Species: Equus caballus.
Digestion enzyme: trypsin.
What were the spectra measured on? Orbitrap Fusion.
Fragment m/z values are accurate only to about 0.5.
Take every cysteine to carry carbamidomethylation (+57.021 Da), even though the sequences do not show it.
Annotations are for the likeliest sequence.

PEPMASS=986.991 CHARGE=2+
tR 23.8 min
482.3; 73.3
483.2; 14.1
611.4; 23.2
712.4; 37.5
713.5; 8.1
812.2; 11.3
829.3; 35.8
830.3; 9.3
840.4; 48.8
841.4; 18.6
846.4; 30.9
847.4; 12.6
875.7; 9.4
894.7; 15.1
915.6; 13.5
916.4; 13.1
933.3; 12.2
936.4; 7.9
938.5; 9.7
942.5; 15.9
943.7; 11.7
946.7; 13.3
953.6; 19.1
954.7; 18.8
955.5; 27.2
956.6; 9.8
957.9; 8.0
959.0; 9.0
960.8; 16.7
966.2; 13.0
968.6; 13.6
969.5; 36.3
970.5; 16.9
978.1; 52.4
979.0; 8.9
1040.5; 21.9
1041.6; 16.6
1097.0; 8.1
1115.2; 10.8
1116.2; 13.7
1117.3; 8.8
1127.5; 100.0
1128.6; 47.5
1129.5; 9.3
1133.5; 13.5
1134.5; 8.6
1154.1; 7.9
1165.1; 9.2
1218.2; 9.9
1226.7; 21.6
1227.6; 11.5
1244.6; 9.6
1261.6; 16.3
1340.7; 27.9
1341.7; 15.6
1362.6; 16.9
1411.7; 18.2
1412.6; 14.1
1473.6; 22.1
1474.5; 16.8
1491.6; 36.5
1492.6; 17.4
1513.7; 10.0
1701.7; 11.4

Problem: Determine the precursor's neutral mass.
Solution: 1971.967 Da, obtained as 2 × (m/z − 1.00728).

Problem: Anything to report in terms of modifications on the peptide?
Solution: Yes. Present: oxidation on M3.

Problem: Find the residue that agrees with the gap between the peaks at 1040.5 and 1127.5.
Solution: Observed difference: 87.0. Matching residue: serine (S). Residue mass: 87.0.

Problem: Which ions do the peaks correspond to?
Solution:
mz,ion
1127.5,y10
482.3,y4
978.1,prec-H2O++
840.4,y7
1128.6,y10 M+1
712.4,y6
1491.6,b14
829.3,b8-NH3
846.4,b8
1340.7,y12
611.4,y5
1473.6,b14-H2O
1040.5,y9
1226.7,y11
953.6,y8
841.4,y7 M+1
1411.7,y13
1492.6,b14 M+1
1362.6,b13
1474.5,b14-H2O M+1
1041.6,y9 M+1
1261.6,b12
1341.7,y12 M+1
894.7,y16++
483.2,y4 M+1
1412.6,y13 M+1
1133.5,b11
916.4,b9-NH3
847.4,b8 M+1
933.3,b9
1227.6,y11 M+1
1701.7,b16
830.3,b8-NH3 M+1
1134.5,b11 M+1
713.5,y6 M+1
936.4,y8-NH3

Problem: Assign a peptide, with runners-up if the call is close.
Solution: ANM[+15.9949]QTANVSSLQTEPLPR
Reliability: 0.99